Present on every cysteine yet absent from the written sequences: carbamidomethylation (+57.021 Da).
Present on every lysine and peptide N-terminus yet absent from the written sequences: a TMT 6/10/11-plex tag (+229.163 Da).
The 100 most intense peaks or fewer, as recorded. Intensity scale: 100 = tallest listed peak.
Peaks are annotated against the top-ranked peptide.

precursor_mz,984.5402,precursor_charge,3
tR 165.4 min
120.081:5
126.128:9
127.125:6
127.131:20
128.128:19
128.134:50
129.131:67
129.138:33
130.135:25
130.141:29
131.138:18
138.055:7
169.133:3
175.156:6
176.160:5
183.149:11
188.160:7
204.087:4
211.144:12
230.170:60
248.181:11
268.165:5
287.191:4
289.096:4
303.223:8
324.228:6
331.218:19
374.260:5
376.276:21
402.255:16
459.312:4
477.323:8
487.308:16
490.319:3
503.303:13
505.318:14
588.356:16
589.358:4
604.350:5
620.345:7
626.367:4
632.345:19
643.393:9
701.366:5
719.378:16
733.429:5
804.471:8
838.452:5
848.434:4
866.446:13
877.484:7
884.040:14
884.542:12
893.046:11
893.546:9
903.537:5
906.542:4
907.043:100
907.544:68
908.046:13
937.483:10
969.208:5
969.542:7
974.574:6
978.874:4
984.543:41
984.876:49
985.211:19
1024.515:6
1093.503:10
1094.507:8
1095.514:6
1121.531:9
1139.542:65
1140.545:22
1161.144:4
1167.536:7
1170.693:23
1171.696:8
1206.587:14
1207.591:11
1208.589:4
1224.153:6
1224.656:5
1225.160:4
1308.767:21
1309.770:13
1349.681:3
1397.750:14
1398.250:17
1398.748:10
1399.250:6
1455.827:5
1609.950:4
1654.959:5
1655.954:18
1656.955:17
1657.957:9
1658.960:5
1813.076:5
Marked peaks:
ion	m/z
y1	376.276
y2	505.318
y3	620.345
y4	733.429
y5	804.471
y6	903.537
y7	974.574
y9	1170.693
y14	1813.076
y14++	907.043
b1	331.218
b2	402.255
b3	503.303
b4	632.345
b5	719.378
b6	866.446
b7	937.483
b8	1024.515
b9	1139.542
b11	1349.681
b21++	1224.153
y2-H2O	487.308
b5-H2O	701.366
b6-H2O	848.434
b9-H2O	1121.531
a1	303.223
a2	374.260
a4	604.350
a6	838.452
p+++	984.543
int. PI-CO	183.149
int. PI	211.144
int. PVA	268.165
int. PIL	324.228
int. PILYR	643.393
F immonium	120.081
tag ion	230.170
tag reporter	126.128
tag reporter	127.125
tag reporter	127.131
tag reporter	128.128
tag reporter	128.134
tag reporter	129.131
tag reporter	129.138
tag reporter	130.135
tag reporter	130.141
tag reporter	131.138
y14++ 13C	907.544
y14++ 13C2	908.046
p+++ 13C	984.876
p+++ 13C2	985.211
b9 13C	1140.545
y9 13C	1171.696
b21++ 13C	1224.656
b21++ 13C2	1225.160
Possible sequences:
1. TATESFASDPILYRPVAVALDT(+27.99)K	90%
Mods: formylation on T22
Calculated mass: 2950.6057 Da
Explained intensity: 74%
Bonds covered: 18 of 22
Source protein: Pyruvate kinase PKM (PKM, P14618)
Protein's organism: Homo sapiens
Neutral mass: 2950.599 Da

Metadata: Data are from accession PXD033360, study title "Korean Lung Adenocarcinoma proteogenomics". The biological source of the sample is Homo sapiens. The sample: material: lung tissue; clinical group: never-smoker lung adenocarcinoma without EGFR or ALK alteration; extract: tryptic peptides, high-pH reversed-phase fraction, global proteome; fraction: 1. The protein sample was treated with trypsin for digestion. Which instrument and fragmentation? Q Exactive and HCD.